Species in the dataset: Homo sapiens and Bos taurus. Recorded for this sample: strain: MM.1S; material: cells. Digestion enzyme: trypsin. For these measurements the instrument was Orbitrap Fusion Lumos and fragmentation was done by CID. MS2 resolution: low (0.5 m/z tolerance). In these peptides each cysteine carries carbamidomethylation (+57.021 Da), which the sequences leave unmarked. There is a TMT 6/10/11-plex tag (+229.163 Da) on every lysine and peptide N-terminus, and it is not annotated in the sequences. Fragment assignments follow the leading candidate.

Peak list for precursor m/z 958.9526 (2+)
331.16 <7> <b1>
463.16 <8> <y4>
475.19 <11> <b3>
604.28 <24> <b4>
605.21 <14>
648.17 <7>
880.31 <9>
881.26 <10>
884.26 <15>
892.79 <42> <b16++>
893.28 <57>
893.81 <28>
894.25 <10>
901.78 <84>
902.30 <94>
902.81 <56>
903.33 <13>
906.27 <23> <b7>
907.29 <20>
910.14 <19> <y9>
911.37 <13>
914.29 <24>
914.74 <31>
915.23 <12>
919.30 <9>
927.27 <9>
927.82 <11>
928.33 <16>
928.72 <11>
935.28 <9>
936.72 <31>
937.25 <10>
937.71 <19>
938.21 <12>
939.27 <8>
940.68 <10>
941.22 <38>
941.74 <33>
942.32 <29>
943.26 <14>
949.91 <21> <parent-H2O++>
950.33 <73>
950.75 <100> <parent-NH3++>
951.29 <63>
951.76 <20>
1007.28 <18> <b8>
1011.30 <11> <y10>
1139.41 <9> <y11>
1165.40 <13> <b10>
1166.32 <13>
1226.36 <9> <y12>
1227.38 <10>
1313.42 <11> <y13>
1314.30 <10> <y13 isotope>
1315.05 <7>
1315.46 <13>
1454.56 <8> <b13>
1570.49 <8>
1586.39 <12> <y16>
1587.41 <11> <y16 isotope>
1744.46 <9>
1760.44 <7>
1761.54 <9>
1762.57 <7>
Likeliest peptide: TGSESSQTGTSTTSSRN
How sure: confident
Formula: C70[13C]4H126N23[15N]O35
Calculated mass: 1915.8922 Da
Error: -0.8 ppm
Matched intensity: 27%
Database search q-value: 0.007
Source protein: Eukaryotic translation initiation factor 4B (EIF4B, P23588)
Residues: 420-436
Species: Homo sapiens
Measured neutral mass: 1915.891 Da
Specificity: one end was not made by the enzyme